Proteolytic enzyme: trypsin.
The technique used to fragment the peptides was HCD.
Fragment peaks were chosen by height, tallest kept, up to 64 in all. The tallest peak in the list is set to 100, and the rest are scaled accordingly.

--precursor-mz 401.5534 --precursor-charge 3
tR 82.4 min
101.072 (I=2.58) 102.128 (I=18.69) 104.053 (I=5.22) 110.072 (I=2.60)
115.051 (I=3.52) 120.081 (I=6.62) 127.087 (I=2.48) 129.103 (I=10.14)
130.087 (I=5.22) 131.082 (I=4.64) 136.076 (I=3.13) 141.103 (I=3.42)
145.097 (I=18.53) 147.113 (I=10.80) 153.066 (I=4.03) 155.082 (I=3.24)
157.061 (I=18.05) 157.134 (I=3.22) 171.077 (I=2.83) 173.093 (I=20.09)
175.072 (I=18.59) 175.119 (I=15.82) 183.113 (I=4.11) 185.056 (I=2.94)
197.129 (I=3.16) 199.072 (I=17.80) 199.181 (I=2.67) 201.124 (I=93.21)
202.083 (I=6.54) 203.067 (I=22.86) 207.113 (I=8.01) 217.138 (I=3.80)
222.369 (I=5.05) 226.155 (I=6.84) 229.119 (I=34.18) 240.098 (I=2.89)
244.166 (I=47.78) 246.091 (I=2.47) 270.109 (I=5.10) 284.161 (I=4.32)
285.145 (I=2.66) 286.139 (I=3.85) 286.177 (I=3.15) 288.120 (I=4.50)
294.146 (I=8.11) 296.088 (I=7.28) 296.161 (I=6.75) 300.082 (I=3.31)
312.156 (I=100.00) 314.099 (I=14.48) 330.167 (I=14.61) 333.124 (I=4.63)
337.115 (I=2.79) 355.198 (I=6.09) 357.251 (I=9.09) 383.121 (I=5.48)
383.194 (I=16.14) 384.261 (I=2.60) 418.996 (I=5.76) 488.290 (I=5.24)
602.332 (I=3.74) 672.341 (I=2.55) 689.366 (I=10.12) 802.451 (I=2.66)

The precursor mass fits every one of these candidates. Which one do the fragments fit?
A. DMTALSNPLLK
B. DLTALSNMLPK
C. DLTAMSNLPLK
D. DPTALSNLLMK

Choose B, DLTALSNMLPK. Ion matches (b and y): 1 for A, 9 for B, 5 for C and 1 for D.

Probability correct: 99%
Matched peaks:
104.053,imm. M
129.103,y1-H2O
130.087,y1-NH3
145.097,TA-CO internal
147.113,y1
155.082,TA-H2O internal
173.093,TA internal
201.124,a2
202.083,SN internal
226.155,y2-H2O
229.119,b2
244.166,y2
246.091,NM internal
286.177,LTA internal
312.156,b3-H2O
330.167,b3
333.124,SNM internal
357.251,y3
383.194,b4-H2O
488.290,y4
602.332,y5
672.341,y6-NH3
689.366,y6
802.451,y7